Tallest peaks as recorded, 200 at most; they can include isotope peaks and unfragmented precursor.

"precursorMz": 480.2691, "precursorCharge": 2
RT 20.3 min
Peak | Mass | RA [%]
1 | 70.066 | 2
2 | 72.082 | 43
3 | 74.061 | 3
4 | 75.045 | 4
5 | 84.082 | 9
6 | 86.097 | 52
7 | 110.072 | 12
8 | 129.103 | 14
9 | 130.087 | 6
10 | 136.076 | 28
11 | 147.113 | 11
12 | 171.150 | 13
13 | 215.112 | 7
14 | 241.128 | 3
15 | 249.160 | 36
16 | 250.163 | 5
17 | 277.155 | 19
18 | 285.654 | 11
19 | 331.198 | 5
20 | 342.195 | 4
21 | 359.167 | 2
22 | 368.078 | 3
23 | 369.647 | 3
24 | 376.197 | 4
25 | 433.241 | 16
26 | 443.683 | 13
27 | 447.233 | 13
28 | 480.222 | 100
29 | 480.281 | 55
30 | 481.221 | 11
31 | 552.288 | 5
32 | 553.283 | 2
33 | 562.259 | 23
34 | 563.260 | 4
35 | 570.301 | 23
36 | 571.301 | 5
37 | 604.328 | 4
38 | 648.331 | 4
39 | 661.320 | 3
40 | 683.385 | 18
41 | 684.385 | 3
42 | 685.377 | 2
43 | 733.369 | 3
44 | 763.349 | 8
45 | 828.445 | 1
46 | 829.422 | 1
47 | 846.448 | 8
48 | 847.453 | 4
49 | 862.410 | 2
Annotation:
86.097  Imm-L/I
249.160  a_2
136.076  Imm-Y
570.301  y_5
277.155  b_2
683.385  y_6
433.241  y_4
129.103  y_1-H2O
110.072  Imm-H
285.654  y_5 2+
147.113  y_1
84.082  Imm-K-NH3
846.448  y_7
130.087  y_1-NH3
552.288  y_5-H2O
250.163  a_2 13C
571.301  y_5 13C
342.195  y_6 2+
847.453  y_7 13C
684.385  y_6 13C
74.061  Imm-T
828.445  y_7-H2O
829.422  y_7-NH3
Top candidate: IYIHGTQK 0.99
Modified residues: none
Formula: C44H70N12O12
Precursor error: +0.0 ppm
Measured neutral mass: 958.524 Da

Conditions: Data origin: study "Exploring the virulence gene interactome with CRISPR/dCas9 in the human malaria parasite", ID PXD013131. Sample organism: Plasmodium falciparum 3D7. The study identifies proteins associated with var virulence gene regulatory elements in Plasmodium falciparum by targeting a tagged, catalytically inactive Cas9 to var promoters or introns, cross-linking, and immunoprecipitating chromatin for label-free proteomics. A non-targeted dCas9 strain served as background control, with replicate immunoprecipitations per strain. Proteolysis was carried out with trypsin. Acquisition details: instrument Q Exactive HF-X, fragmentation HCD.